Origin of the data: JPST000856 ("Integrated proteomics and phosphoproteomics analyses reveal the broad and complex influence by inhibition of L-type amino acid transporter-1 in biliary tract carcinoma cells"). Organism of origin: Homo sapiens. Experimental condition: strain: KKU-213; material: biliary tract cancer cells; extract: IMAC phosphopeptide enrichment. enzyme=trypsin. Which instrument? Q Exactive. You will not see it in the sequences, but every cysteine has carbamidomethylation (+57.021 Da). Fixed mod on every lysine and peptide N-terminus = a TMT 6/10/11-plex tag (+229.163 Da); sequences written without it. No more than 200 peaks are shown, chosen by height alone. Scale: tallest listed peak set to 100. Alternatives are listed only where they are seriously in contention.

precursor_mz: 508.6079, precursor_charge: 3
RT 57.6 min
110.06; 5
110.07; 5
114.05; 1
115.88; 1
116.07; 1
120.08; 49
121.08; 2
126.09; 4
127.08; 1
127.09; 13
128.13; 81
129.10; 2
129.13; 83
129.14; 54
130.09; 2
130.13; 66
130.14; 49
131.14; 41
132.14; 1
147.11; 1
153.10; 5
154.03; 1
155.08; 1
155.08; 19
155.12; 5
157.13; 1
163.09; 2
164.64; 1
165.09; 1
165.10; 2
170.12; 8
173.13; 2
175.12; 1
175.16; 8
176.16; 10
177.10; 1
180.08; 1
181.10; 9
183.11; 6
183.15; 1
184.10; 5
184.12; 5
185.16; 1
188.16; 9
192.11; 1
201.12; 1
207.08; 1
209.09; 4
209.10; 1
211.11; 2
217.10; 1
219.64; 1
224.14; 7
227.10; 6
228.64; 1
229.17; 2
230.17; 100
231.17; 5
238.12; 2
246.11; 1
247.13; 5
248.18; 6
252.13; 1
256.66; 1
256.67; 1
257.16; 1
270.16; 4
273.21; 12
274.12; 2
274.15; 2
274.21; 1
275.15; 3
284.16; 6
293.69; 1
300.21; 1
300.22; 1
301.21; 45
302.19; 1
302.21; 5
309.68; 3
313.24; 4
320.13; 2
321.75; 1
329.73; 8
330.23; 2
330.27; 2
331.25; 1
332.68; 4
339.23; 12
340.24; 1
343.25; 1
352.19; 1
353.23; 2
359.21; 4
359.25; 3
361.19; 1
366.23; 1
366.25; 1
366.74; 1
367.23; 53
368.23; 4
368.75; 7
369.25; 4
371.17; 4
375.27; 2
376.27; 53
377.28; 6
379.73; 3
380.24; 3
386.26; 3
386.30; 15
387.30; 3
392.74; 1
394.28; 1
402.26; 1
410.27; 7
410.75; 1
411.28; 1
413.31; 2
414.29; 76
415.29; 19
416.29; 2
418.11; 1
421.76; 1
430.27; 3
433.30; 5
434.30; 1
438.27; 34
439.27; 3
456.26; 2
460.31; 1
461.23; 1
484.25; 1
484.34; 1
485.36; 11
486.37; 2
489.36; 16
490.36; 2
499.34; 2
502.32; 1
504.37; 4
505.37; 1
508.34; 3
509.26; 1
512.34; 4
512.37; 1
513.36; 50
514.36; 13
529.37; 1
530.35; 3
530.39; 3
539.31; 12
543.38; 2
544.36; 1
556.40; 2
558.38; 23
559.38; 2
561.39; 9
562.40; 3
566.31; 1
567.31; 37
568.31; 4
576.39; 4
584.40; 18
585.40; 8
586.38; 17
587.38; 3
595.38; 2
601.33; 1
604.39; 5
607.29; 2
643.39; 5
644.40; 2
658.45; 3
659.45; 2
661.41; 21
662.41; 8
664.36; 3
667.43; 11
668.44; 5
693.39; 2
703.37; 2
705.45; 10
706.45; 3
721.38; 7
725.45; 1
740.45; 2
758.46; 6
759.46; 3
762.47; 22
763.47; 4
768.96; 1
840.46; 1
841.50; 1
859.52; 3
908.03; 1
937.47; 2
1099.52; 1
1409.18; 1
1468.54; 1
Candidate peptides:
1) HAEPGFS[+79.9663]LK (0.99)
Mods: phosphorylation on S7
Chemical formula: C61[13C]8H109N14[15N]2O20P
Calculated monoisotopic mass: 1522.7951 Da
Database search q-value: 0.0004
Observed mass: 1522.802 Da
Matched peaks:
- intact tag, 230.17
- reporter, 129.13
- reporter, 128.13
- reporter, 130.13
- reporter, 129.14
- y1, 376.27
- b1, 367.23
- reporter, 130.14
- imm(F), 120.08
- reporter, 131.14
- b3, 567.31
- b2, 438.27
- y3-H3PO4, 558.38
- y5-H3PO4, 762.47
- y2, 489.36
- a3, 539.31
- a1, 339.23
- y4-H3PO4, 705.45
- b5, 721.38
- a2, 410.27
- b3++, 284.16
- y1 iso1, 377.28
- intact tag iso1, 231.17
- imm(H), 110.07
- y5-H3PO4 iso1, 763.47
- b3 iso1, 568.31
- b4++, 332.68
- b1 iso1, 368.23
- y6-H3PO4, 859.52
- b3-H2O++, 275.15
- b2 iso1, 439.27
- b4, 664.36
- y4-H3PO4 iso1, 706.45
- y6-H3PO4++, 430.27
- y1-NH3, 359.25
- imm(F) iso1, 121.08
- a5, 693.39
- y3-H3PO4 iso1, 559.38
- y4-H3PO4++, 353.23
- b5-H2O, 703.37
- b7-H3PO4, 937.47
- y2 iso1, 490.36
- b2++, 219.64
- b5-H2O++, 352.19
- b5++, 361.19
- a2 iso1, 411.28
- reporter iso1, 132.14
- a1 iso1, 340.24